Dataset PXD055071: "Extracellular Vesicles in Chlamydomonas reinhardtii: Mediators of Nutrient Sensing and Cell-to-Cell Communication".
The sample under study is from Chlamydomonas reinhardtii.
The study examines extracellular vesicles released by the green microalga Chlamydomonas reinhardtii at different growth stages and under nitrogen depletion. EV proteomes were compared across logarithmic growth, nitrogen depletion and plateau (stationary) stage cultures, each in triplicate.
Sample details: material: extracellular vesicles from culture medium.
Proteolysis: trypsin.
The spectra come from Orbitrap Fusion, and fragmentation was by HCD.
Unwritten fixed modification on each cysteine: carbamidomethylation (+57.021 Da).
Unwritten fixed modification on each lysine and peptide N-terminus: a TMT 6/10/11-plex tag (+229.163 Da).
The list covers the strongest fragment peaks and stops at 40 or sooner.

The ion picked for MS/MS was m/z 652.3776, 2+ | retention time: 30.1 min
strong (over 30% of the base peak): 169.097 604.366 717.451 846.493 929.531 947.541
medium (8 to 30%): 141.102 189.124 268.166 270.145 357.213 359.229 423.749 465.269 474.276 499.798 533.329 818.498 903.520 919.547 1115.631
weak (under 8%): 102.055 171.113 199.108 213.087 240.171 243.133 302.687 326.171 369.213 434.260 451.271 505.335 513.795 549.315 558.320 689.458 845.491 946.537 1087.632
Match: GFVALETPAVA
How sure: very strong
Mods: only the fixed ones
Chemical formula: C58[13C]4H99N12[15N]O17
Mass error: +1.5 ppm
Intensity explained: 82%
Bonds covered: 7 of 10
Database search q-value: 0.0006
Measured neutral mass: 1302.741 Da
Peak assignments: {"imm(E)": 102.055, "PA-CO internal": 141.102, "PA internal": 169.097, "y2-H2O": 171.113, "y2": 189.124, "TP internal": 199.108, "LE internal": 243.133, "PAV internal": 268.166, "TPA internal": 270.145, "y4": 357.213, "TPAV internal": 369.213, "b2": 434.260, "a3": 505.335, "b3": 533.329, "b4": 604.366, "a5": 689.458, "b5": 717.451, "a6": 818.498, "b6": 846.493, "a7": 919.547, "b7-H2O": 929.531, "b7": 947.541, "a9": 1087.632, "b9": 1115.631}